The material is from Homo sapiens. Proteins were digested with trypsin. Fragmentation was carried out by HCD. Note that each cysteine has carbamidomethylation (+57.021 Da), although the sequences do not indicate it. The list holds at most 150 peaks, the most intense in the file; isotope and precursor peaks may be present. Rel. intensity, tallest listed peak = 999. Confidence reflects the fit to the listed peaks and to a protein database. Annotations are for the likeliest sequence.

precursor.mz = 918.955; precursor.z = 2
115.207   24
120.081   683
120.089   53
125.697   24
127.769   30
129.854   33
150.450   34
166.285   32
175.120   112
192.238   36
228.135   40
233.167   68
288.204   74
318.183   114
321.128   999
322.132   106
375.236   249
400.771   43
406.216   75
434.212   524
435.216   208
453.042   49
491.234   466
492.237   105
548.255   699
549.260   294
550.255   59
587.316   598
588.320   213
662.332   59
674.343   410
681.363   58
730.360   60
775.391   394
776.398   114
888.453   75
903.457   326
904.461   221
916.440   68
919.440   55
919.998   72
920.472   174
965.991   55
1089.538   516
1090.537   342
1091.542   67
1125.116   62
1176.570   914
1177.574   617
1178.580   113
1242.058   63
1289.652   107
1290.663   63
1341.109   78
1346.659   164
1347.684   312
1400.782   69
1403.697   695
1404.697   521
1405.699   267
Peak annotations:
- 175.12: y1 +R
- 288.20: y2 +L
- 375.24: y3 +S
- 587.32: y5 +PD
- 674.34: y6 +S
- 775.39: y7 +T
- 903.46: y8 +Q
- 1089.54: y9 +W
- 1176.57: y10 +S
- 1289.65: y11 +L
- 1403.70: y13 +GG
- 321.13: b2 +[Acetyl]-MF
- 434.21: b3 +I
- 491.23: b4 +G
- 548.26: b5 +G
- 730.36: b7-H2O
- 916.44: b8-H2O
- 406.22: a3
- 228.14: IGG internal
- 318.18: FIG internal
- 120.08: imm(F)
- 322.13: b2 isotope
- 435.22: b3 isotope
- 492.24: b4 isotope
- 549.26: b5 isotope
- 588.32: y5 isotope
- 776.40: y7 isotope
- 904.46: y8 isotope
- 1090.54: y9 isotope
- 1091.54: y9 2nd isotope
- 1177.57: y10 isotope
- 1178.58: y10 2nd isotope
- 1290.66: y11 isotope
- 1404.70: y13 isotope
- 1405.70: y13 2nd isotope
Ranked matches:
* [Acetyl]-MFIGGLSWQTSPDSLR (high, 99%)
Share of listed intensity explained: 86% | Backbone bonds with an ion: 13 of 15 | Measured neutral mass: 1835.895 Da | Order not fixed by the main ion series: M1-F2, P12-D13